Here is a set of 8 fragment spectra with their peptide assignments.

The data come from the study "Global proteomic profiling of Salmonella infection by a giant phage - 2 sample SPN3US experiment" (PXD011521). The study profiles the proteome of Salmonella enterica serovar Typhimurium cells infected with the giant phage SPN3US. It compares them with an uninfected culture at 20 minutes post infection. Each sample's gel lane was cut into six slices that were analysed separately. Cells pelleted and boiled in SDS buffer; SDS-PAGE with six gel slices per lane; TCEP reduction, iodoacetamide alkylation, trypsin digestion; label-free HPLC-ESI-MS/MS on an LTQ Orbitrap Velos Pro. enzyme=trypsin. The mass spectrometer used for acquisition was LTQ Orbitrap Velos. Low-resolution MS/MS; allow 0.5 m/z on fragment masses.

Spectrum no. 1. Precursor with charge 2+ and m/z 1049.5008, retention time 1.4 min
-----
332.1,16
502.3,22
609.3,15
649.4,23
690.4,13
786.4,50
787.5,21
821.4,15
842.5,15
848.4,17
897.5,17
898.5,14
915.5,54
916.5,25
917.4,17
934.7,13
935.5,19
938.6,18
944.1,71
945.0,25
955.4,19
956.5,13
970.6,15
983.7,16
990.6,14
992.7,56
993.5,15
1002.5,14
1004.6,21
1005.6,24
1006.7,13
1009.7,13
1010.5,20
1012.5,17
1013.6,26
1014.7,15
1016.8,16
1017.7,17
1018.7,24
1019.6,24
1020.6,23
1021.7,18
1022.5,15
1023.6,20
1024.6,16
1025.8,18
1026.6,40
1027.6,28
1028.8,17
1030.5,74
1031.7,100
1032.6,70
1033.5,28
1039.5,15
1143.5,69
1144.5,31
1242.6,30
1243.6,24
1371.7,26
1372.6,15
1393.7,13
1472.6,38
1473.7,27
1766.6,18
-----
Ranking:
1. NPGEDITEVVEEHFGIGAGK 99%
Fragment annotation:
-----
332.1,16 [y4]
502.3,22 [y6]
609.3,15 [b6-17]
649.4,23 [y7]
690.4,13 [none]
786.4,50 [y8]
787.5,21 [y8 isotope]
821.4,15 [none]
842.5,15 [none]
848.4,17 [none]
897.5,17 [y9-18]
898.5,14 [none]
915.5,54 [y9 or y17^2]
916.5,25 [none]
917.4,17 [none]
934.7,13 [none]
935.5,19 [none]
938.6,18 [none]
944.1,71 [y18^2]
945.0,25 [none]
955.4,19 [b9]
956.5,13 [b9 isotope]
970.6,15 [none]
983.7,16 [none]
990.6,14 [none]
992.7,56 [y19^2]
993.5,15 [none]
1002.5,14 [none]
1004.6,21 [none]
1005.6,24 [none]
1006.7,13 [none]
1009.7,13 [none]
1010.5,20 [none]
1012.5,17 [none]
1013.6,26 [none]
1014.7,15 [none]
1016.8,16 [none]
1017.7,17 [none]
1018.7,24 [none]
1019.6,24 [none]
1020.6,23 [none]
1021.7,18 [none]
1022.5,15 [none]
1023.6,20 [none]
1024.6,16 [none]
1025.8,18 [none]
1026.6,40 [none]
1027.6,28 [none]
1028.8,17 [none]
1030.5,74 [none]
1031.7,100 [none]
1032.6,70 [none]
1033.5,28 [none]
1039.5,15 [none]
1143.5,69 [y11]
1144.5,31 [y11 isotope]
1242.6,30 [y12]
1243.6,24 [y12 isotope]
1371.7,26 [y13]
1372.6,15 [y13 isotope]
1393.7,13 [none]
1472.6,38 [y14]
1473.7,27 [y14 isotope]
1766.6,18 [none]
-----

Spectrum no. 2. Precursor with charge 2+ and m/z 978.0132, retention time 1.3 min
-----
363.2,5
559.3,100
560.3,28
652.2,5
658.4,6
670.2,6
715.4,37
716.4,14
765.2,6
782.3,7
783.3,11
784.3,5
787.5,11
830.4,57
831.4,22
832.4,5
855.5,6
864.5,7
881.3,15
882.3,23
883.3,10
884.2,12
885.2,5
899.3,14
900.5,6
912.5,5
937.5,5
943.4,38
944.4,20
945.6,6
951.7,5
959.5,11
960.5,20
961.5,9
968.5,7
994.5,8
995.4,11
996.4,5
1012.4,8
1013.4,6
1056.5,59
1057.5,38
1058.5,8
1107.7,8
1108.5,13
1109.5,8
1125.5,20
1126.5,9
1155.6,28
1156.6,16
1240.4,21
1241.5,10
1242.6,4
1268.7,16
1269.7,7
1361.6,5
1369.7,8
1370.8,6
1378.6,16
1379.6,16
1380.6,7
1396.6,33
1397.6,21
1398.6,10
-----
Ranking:
1. GMGPENTLVLIDGVPVTSR 99%
Fragment annotation:
-----
363.2,5 [y3]
559.3,100 [y5]
560.3,28 [y5 isotope]
652.2,5 [none]
658.4,6 [y6]
670.2,6 [b7-17]
715.4,37 [y7]
716.4,14 [y7 isotope]
765.2,6 [none]
782.3,7 [b8-18]
783.3,11 [b8-17]
784.3,5 [b8-17 isotope]
787.5,11 [none]
830.4,57 [y8]
831.4,22 [y8 isotope]
832.4,5 [none]
855.5,6 [y16^2]
864.5,7 [none]
881.3,15 [b9-18]
882.3,23 [b9-17]
883.3,10 [b9-17 isotope]
884.2,12 [y17^2]
885.2,5 [none]
899.3,14 [b9]
900.5,6 [b9 isotope]
912.5,5 [none]
937.5,5 [none]
943.4,38 [y9]
944.4,20 [y9 isotope]
945.6,6 [none]
951.7,5 [none]
959.5,11 [none]
960.5,20 [none]
961.5,9 [none]
968.5,7 [none]
994.5,8 [b10-18]
995.4,11 [b10-17]
996.4,5 [b10-17 isotope]
1012.4,8 [b10]
1013.4,6 [b10 isotope]
1056.5,59 [y10]
1057.5,38 [y10 isotope]
1058.5,8 [none]
1107.7,8 [b11-18]
1108.5,13 [b11-17]
1109.5,8 [b11-17 isotope]
1125.5,20 [b11]
1126.5,9 [b11 isotope]
1155.6,28 [y11]
1156.6,16 [y11 isotope]
1240.4,21 [b12]
1241.5,10 [b12 isotope]
1242.6,4 [none]
1268.7,16 [y12]
1269.7,7 [y12 isotope]
1361.6,5 [none]
1369.7,8 [y13]
1370.8,6 [y13 isotope]
1378.6,16 [b14-18]
1379.6,16 [b14-17]
1380.6,7 [b14-17 isotope]
1396.6,33 [b14]
1397.6,21 [b14 isotope]
1398.6,10 [none]
-----

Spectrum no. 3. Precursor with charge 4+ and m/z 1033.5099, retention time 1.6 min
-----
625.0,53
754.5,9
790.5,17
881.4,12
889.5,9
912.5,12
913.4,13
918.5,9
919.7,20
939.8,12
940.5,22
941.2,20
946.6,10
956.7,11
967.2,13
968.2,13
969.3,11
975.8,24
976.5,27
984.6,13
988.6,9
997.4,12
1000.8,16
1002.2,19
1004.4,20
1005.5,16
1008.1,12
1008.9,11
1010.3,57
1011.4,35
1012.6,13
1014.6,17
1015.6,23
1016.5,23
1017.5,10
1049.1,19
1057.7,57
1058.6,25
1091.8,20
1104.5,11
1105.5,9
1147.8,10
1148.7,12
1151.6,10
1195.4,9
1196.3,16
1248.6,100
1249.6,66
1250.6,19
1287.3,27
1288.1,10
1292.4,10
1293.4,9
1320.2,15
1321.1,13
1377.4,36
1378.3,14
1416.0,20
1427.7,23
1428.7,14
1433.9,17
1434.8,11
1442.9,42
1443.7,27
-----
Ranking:
1. NQHQIFLEPEGLTSNEIYPNGISTSLPFDVQM[+15.9949]QIVR 90%
Fragment annotation:
-----
625.0,53 [y10^2]
754.5,9 [b13^2]
790.5,17 [y6]
881.4,12 [b7]
889.5,9 [y7]
912.5,12 [none]
913.4,13 [none]
918.5,9 [none]
919.7,20 [none]
939.8,12 [none]
940.5,22 [none]
941.2,20 [none]
946.6,10 [none]
956.7,11 [none]
967.2,13 [none]
968.2,13 [none]
969.3,11 [none]
975.8,24 [none]
976.5,27 [none]
984.6,13 [none]
988.6,9 [none]
997.4,12 [none]
1000.8,16 [none]
1002.2,19 [none]
1004.4,20 [y8]
1005.5,16 [y8 isotope]
1008.1,12 [none]
1008.9,11 [none]
1010.3,57 [none]
1011.4,35 [none]
1012.6,13 [none]
1014.6,17 [none]
1015.6,23 [none]
1016.5,23 [none]
1017.5,10 [none]
1049.1,19 [none]
1057.7,57 [b18^2]
1058.6,25 [none]
1091.8,20 [none]
1104.5,11 [none]
1105.5,9 [none]
1147.8,10 [y20^2]
1148.7,12 [none]
1151.6,10 [y9]
1195.4,9 [none]
1196.3,16 [none]
1248.6,100 [y10]
1249.6,66 [y10 isotope]
1250.6,19 [none]
1287.3,27 [none]
1288.1,10 [none]
1292.4,10 [none]
1293.4,9 [none]
1320.2,15 [none]
1321.1,13 [none]
1377.4,36 [none]
1378.3,14 [none]
1416.0,20 [none]
1427.7,23 [none]
1428.7,14 [none]
1433.9,17 [none]
1434.8,11 [none]
1442.9,42 [none]
1443.7,27 [none]
-----

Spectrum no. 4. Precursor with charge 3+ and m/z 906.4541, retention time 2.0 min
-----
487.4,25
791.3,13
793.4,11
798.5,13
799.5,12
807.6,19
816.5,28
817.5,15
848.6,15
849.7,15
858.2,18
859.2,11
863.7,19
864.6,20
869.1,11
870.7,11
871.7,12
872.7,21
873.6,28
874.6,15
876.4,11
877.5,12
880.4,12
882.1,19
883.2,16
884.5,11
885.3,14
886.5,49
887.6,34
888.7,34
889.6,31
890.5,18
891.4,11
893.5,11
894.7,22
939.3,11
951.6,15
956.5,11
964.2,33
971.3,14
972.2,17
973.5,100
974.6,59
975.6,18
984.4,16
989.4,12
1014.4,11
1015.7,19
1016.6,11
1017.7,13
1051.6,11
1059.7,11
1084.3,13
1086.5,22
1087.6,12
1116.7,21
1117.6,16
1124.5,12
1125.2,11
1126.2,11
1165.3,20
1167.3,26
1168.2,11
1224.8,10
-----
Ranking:
1. [+42.0106]-TQLTDNTWYTSDYISPLQLFIR 90%
Fragment annotation:
-----
487.4,25 [none]
791.3,13 [none]
793.4,11 [none]
798.5,13 [none]
799.5,12 [none]
807.6,19 [none]
816.5,28 [b13^2 or b7]
817.5,15 [none]
848.6,15 [none]
849.7,15 [none]
858.2,18 [none]
859.2,11 [none]
863.7,19 [none]
864.6,20 [none]
869.1,11 [none]
870.7,11 [none]
871.7,12 [none]
872.7,21 [none]
873.6,28 [none]
874.6,15 [none]
876.4,11 [none]
877.5,12 [none]
880.4,12 [none]
882.1,19 [none]
883.2,16 [none]
884.5,11 [none]
885.3,14 [none]
886.5,49 [y7]
887.6,34 [y7 isotope]
888.7,34 [none]
889.6,31 [none]
890.5,18 [none]
891.4,11 [none]
893.5,11 [none]
894.7,22 [none]
939.3,11 [none]
951.6,15 [y15^2]
956.5,11 [none]
964.2,33 [none]
971.3,14 [none]
972.2,17 [none]
973.5,100 [y8]
974.6,59 [y8 isotope]
975.6,18 [none]
984.4,16 [b8-18]
989.4,12 [none]
1014.4,11 [none]
1015.7,19 [none]
1016.6,11 [none]
1017.7,13 [none]
1051.6,11 [none]
1059.7,11 [none]
1084.3,13 [none]
1086.5,22 [y9]
1087.6,12 [y9 isotope]
1116.7,21 [y18^2]
1117.6,16 [none]
1124.5,12 [none]
1125.2,11 [none]
1126.2,11 [none]
1165.3,20 [b9]
1167.3,26 [y19^2]
1168.2,11 [none]
1224.8,10 [none]
-----

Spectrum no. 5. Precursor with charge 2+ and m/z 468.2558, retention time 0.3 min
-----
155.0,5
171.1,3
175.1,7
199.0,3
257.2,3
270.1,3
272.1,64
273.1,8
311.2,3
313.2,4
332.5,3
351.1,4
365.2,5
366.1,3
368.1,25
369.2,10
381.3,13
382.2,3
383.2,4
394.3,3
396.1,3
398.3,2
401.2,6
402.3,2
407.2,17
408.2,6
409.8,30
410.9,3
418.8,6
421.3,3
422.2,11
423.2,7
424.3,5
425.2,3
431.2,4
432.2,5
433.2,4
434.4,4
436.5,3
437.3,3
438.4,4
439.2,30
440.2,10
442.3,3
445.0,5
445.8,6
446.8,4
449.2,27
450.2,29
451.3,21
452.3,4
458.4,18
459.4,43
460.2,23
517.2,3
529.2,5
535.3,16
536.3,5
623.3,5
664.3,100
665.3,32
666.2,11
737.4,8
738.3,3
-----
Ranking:
1. RLHQEPGV 99%
Fragment annotation:
-----
155.0,5 [none]
171.1,3 [none]
175.1,7 [y2]
199.0,3 [none]
257.2,3 [none]
270.1,3 [b2]
272.1,64 [y3]
273.1,8 [none]
311.2,3 [none]
313.2,4 [none]
332.5,3 [none]
351.1,4 [none]
365.2,5 [none]
366.1,3 [none]
368.1,25 [none]
369.2,10 [none]
381.3,13 [b6^2 or y7-18^2]
382.2,3 [none]
383.2,4 [y4-18]
394.3,3 [none]
396.1,3 [none]
398.3,2 [none]
401.2,6 [y4]
402.3,2 [none]
407.2,17 [b3]
408.2,6 [b3 isotope]
409.8,30 [b7^2]
410.9,3 [none]
418.8,6 [none]
421.3,3 [none]
422.2,11 [none]
423.2,7 [none]
424.3,5 [none]
425.2,3 [none]
431.2,4 [none]
432.2,5 [none]
433.2,4 [none]
434.4,4 [none]
436.5,3 [none]
437.3,3 [none]
438.4,4 [none]
439.2,30 [none]
440.2,10 [none]
442.3,3 [none]
445.0,5 [none]
445.8,6 [none]
446.8,4 [none]
449.2,27 [none]
450.2,29 [none]
451.3,21 [none]
452.3,4 [none]
458.4,18 [none]
459.4,43 [parent-18^2]
460.2,23 [none]
517.2,3 [b4-18]
529.2,5 [y5]
535.3,16 [b4]
536.3,5 [b4 isotope]
623.3,5 [none]
664.3,100 [b5]
665.3,32 [b5 isotope]
666.2,11 [y6]
737.4,8 [none]
738.3,3 [none]
-----

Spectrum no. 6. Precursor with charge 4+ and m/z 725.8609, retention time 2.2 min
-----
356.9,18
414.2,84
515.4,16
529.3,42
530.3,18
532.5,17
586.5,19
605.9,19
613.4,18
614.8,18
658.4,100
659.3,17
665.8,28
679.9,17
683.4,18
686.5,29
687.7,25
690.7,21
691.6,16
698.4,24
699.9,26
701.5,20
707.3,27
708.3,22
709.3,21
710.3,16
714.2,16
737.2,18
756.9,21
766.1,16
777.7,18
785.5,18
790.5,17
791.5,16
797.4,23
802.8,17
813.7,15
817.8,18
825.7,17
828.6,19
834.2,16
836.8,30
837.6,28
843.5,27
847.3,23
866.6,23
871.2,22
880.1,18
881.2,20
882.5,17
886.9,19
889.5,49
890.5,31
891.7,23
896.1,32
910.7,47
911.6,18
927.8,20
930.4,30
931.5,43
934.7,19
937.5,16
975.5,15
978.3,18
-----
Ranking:
1. SSSLSGSLQSFFTSLQTLVSNAEDPAAR 90%
Fragment annotation:
-----
356.9,18 [none]
414.2,84 [y4]
515.4,16 [none]
529.3,42 [y5]
530.3,18 [y5 isotope]
532.5,17 [none]
586.5,19 [none]
605.9,19 [none]
613.4,18 [none]
614.8,18 [none]
658.4,100 [y6]
659.3,17 [y6 isotope]
665.8,28 [none]
679.9,17 [none]
683.4,18 [none]
686.5,29 [none]
687.7,25 [none]
690.7,21 [none]
691.6,16 [none]
698.4,24 [none]
699.9,26 [none]
701.5,20 [none]
707.3,27 [none]
708.3,22 [none]
709.3,21 [none]
710.3,16 [none]
714.2,16 [none]
737.2,18 [none]
756.9,21 [none]
766.1,16 [none]
777.7,18 [none]
785.5,18 [none]
790.5,17 [none]
791.5,16 [none]
797.4,23 [none]
802.8,17 [none]
813.7,15 [none]
817.8,18 [none]
825.7,17 [none]
828.6,19 [none]
834.2,16 [none]
836.8,30 [y16^2]
837.6,28 [none]
843.5,27 [y8]
847.3,23 [b9]
866.6,23 [none]
871.2,22 [none]
880.1,18 [b17^2]
881.2,20 [none]
882.5,17 [none]
886.9,19 [none]
889.5,49 [none]
890.5,31 [none]
891.7,23 [none]
896.1,32 [none]
910.7,47 [y17^2]
911.6,18 [none]
927.8,20 [none]
930.4,30 [y9]
931.5,43 [none]
934.7,19 [none]
937.5,16 [none]
975.5,15 [none]
978.3,18 [none]
-----

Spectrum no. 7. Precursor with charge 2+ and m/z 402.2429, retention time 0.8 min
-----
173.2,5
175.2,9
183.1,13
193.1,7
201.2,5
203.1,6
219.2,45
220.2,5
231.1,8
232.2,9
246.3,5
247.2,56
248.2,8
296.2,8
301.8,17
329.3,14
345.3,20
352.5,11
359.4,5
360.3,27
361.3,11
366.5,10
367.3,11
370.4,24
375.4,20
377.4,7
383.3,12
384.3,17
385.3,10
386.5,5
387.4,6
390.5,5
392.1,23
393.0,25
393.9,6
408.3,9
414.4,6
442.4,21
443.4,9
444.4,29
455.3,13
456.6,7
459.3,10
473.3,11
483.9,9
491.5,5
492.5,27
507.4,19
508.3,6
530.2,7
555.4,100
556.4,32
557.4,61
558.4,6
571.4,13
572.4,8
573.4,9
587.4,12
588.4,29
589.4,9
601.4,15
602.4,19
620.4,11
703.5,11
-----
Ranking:
1. M[+15.9949]VLVLGR 99%
Fragment annotation:
-----
173.2,5 [none]
175.2,9 [y1]
183.1,13 [none]
193.1,7 [none]
201.2,5 [none]
203.1,6 [none]
219.2,45 [a2]
220.2,5 [none]
231.1,8 [none]
232.2,9 [y2]
246.3,5 [none]
247.2,56 [b2]
248.2,8 [none]
296.2,8 [none]
301.8,17 [none]
329.3,14 [none]
345.3,20 [y3]
352.5,11 [none]
359.4,5 [none]
360.3,27 [b3]
361.3,11 [none]
366.5,10 [none]
367.3,11 [none]
370.4,24 [none]
375.4,20 [none]
377.4,7 [none]
383.3,12 [none]
384.3,17 [none]
385.3,10 [none]
386.5,5 [none]
387.4,6 [none]
390.5,5 [none]
392.1,23 [none]
393.0,25 [none]
393.9,6 [none]
408.3,9 [none]
414.4,6 [none]
442.4,21 [none]
443.4,9 [none]
444.4,29 [y4]
455.3,13 [none]
456.6,7 [none]
459.3,10 [b4]
473.3,11 [none]
483.9,9 [none]
491.5,5 [none]
492.5,27 [none]
507.4,19 [none]
508.3,6 [none]
530.2,7 [none]
555.4,100 [none]
556.4,32 [none]
557.4,61 [y5]
558.4,6 [y5 isotope]
571.4,13 [none]
572.4,8 [b5]
573.4,9 [none]
587.4,12 [none]
588.4,29 [none]
589.4,9 [none]
601.4,15 [none]
602.4,19 [none]
620.4,11 [none]
703.5,11 [none]
-----

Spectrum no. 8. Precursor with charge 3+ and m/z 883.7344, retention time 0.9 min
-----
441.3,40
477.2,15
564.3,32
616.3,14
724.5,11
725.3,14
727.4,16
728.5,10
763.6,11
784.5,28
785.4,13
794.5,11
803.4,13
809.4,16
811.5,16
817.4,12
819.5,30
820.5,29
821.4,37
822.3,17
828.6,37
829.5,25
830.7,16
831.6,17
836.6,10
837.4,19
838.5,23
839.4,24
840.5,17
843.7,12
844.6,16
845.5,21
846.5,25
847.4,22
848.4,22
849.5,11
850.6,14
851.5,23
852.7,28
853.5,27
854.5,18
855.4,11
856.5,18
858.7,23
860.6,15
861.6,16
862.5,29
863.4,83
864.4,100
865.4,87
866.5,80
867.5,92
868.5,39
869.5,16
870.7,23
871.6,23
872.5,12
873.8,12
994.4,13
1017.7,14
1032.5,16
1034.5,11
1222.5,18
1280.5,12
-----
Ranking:
1. MKDQLSNSQTFM[+15.9949]GGNIPGYSSTNR 98%
Fragment annotation:
-----
441.3,40 [y8^2]
477.2,15 [y4]
564.3,32 [y5]
616.3,14 [b5]
724.5,11 [none]
725.3,14 [none]
727.4,16 [y6]
728.5,10 [none]
763.6,11 [none]
784.5,28 [y7]
785.4,13 [y7 isotope]
794.5,11 [none]
803.4,13 [none]
809.4,16 [y15^2]
811.5,16 [none]
817.4,12 [b7]
819.5,30 [b15-18^2]
820.5,29 [none]
821.4,37 [none]
822.3,17 [none]
828.6,37 [b15^2]
829.5,25 [none]
830.7,16 [none]
831.6,17 [none]
836.6,10 [none]
837.4,19 [none]
838.5,23 [none]
839.4,24 [none]
840.5,17 [none]
843.7,12 [none]
844.6,16 [none]
845.5,21 [none]
846.5,25 [none]
847.4,22 [none]
848.4,22 [none]
849.5,11 [none]
850.6,14 [none]
851.5,23 [none]
852.7,28 [none]
853.5,27 [none]
854.5,18 [none]
855.4,11 [none]
856.5,18 [none]
858.7,23 [none]
860.6,15 [none]
861.6,16 [none]
862.5,29 [none]
863.4,83 [none]
864.4,100 [y8-17 or y16-18^2]
865.4,87 [none]
866.5,80 [none]
867.5,92 [none]
868.5,39 [none]
869.5,16 [none]
870.7,23 [none]
871.6,23 [none]
872.5,12 [none]
873.8,12 [y16^2]
994.4,13 [y9]
1017.7,14 [y19^2]
1032.5,16 [b9]
1034.5,11 [none]
1222.5,18 [y12]
1280.5,12 [b11]
-----